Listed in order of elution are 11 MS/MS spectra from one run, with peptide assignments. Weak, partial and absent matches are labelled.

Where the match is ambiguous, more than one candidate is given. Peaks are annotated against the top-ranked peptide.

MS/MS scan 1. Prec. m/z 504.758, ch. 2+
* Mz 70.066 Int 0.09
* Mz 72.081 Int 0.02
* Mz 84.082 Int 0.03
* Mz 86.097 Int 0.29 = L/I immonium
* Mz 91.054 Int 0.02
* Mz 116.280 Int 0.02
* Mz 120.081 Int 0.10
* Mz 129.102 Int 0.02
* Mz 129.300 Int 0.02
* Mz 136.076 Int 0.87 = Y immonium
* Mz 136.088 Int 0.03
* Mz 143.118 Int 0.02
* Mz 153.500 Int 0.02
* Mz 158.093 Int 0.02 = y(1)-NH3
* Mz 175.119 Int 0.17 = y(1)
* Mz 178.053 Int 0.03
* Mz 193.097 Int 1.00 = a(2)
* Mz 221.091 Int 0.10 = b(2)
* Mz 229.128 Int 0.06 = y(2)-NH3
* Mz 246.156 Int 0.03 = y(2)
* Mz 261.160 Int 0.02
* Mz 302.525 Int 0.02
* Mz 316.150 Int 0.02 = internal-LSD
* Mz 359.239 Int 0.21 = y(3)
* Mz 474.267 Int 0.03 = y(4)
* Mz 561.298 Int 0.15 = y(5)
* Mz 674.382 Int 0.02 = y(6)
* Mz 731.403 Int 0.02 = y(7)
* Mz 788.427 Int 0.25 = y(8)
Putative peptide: GYGGLSDIAR (prob. 99%)
Elemental formula: C43H69N13O15; Monoisotopic mass: 1007.5036 Da

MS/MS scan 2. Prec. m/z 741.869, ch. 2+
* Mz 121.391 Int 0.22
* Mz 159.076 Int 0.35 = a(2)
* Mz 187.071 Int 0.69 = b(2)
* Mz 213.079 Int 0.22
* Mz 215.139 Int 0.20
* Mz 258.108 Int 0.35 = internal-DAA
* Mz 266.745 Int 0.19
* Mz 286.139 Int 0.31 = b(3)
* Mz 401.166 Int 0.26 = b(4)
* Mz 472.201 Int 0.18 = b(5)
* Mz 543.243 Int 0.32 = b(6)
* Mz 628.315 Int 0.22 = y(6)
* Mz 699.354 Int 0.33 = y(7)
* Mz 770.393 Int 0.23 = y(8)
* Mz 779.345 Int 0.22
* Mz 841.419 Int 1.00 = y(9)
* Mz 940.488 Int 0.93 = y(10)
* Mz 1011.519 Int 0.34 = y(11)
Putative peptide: DAVDAAVAAATTHGGR (prob. 99%)
Elemental formula: C60H99N21O23; Monoisotopic mass: 1481.7223 Da

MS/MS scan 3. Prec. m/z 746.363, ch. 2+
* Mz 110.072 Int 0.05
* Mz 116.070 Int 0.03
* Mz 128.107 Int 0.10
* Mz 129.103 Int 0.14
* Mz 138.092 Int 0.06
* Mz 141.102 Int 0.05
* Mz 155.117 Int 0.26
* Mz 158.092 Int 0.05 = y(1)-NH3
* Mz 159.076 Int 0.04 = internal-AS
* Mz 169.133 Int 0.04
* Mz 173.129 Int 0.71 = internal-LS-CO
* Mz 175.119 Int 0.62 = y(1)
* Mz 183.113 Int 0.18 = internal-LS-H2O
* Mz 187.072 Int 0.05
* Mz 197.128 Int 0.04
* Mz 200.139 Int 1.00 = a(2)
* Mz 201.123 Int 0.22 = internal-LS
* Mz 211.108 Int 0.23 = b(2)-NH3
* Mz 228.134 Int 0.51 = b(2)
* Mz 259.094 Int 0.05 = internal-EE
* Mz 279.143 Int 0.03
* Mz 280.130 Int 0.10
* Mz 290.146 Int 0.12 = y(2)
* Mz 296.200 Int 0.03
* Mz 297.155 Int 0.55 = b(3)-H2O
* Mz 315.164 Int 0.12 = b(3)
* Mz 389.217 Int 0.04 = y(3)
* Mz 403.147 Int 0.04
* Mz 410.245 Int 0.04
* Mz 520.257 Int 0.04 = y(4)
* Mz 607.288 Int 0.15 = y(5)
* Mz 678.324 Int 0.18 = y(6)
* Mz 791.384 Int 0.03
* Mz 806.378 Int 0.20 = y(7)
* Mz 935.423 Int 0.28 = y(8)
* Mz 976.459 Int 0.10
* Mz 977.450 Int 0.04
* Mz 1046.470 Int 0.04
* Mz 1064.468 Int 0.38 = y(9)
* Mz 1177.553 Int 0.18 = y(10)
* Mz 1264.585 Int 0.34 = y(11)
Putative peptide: NLSIEEQASMVDR (prob. 99%)
Elemental formula: C60H102N18O24S; Monoisotopic mass: 1490.7035 Da

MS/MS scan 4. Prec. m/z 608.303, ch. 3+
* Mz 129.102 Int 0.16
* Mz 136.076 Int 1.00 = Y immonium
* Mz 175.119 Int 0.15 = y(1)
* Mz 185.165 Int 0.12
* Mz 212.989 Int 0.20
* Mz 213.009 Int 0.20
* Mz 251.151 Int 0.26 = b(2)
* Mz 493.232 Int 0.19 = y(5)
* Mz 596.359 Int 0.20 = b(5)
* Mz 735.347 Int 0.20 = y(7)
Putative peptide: HLVVFPMYTQNGSSSR (prob. 90%)
Elemental formula: C80H123N23O24S; Monoisotopic mass: 1821.8832 Da

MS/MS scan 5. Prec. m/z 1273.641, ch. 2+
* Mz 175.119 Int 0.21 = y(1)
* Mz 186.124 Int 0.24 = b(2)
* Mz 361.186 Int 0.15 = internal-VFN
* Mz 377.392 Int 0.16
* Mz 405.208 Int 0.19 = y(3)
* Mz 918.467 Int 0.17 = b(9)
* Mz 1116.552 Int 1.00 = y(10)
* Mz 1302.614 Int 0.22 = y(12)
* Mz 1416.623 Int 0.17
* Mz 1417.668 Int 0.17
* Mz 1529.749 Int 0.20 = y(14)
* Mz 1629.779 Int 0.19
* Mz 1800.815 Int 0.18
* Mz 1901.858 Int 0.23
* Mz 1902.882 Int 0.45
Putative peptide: GKVFNVTGDVLNGEPGETVEVTER (prob. 90%)
Elemental formula: C109H176N30O40; Monoisotopic mass: 2545.2660 Da

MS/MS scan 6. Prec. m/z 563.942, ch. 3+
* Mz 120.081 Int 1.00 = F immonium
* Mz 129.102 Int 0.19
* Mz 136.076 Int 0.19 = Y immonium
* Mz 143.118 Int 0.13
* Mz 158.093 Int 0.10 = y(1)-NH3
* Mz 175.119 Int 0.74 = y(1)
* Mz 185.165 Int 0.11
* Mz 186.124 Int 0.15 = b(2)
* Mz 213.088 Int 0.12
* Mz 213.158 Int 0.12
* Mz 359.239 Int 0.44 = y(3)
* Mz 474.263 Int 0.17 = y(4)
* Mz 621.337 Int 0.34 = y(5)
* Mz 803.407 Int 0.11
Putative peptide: GKVYFDTEEFDLAR (prob. 90%)
Elemental formula: C77H112N18O25; Monoisotopic mass: 1688.8046 Da

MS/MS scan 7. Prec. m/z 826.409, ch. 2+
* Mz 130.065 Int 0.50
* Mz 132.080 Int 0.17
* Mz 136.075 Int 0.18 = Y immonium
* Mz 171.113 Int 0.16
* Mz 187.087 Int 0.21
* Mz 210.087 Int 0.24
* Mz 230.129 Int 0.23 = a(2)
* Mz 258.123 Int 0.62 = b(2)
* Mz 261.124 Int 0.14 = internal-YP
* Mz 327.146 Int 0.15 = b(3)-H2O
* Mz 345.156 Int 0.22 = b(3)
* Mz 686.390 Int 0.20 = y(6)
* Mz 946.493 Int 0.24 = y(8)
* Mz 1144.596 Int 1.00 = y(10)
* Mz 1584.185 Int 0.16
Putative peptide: AWSYPTPYPTAIER (prob. 90%)
Elemental formula: C78H110N18O22; Monoisotopic mass: 1650.8042 Da

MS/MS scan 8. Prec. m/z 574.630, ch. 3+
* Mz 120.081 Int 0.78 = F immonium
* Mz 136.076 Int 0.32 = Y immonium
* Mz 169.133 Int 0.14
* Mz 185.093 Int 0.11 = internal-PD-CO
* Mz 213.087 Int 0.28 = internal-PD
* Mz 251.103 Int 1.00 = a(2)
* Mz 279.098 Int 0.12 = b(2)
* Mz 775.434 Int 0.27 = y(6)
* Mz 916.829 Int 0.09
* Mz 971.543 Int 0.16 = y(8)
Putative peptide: DYFLPDPVTELREK (prob. 60%); alternatively other (prob. 40%)

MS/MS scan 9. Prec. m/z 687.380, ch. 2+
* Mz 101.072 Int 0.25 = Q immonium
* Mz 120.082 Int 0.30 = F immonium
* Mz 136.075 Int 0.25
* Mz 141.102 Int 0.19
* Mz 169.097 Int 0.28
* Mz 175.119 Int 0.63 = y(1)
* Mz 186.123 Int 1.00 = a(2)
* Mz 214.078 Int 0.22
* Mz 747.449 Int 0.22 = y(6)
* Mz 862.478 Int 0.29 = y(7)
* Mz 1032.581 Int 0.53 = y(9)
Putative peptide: NVQGIDALQFLR (prob. 90%)
Elemental formula: C61H100N18O18; Monoisotopic mass: 1372.7463 Da

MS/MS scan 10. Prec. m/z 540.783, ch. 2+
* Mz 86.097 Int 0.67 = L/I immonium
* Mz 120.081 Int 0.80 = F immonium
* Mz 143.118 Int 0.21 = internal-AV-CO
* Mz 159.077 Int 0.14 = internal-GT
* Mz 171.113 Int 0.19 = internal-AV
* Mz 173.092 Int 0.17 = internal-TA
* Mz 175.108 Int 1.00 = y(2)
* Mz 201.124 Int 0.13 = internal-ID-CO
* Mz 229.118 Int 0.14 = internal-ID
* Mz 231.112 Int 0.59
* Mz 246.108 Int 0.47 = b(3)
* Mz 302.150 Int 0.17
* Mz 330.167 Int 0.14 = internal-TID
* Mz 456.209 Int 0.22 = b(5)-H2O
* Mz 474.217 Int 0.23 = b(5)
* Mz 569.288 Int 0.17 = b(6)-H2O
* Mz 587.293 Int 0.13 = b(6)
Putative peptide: SGTIDIFTAVG (prob. 90%)
Elemental formula: C48H77N11O17; Monoisotopic mass: 1079.5499 Da

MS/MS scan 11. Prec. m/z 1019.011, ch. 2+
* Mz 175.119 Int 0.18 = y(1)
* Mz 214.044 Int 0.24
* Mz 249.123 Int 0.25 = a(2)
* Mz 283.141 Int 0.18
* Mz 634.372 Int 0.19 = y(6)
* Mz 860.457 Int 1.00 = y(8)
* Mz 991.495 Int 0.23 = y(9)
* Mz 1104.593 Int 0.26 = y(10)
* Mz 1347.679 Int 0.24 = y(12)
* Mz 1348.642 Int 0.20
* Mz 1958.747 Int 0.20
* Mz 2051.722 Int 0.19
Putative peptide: FEAGATLDQLMPEAFAAVR (prob. 90%)
Elemental formula: C91H141N23O28S; Monoisotopic mass: 2036.0037 Da

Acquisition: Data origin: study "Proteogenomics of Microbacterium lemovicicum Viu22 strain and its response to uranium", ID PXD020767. The sample originates from Microbacterium sp. LEw-1055. Experimental condition: strain: Viu22. Digest: trypsin. The peptides were measured on Q Exactive HF.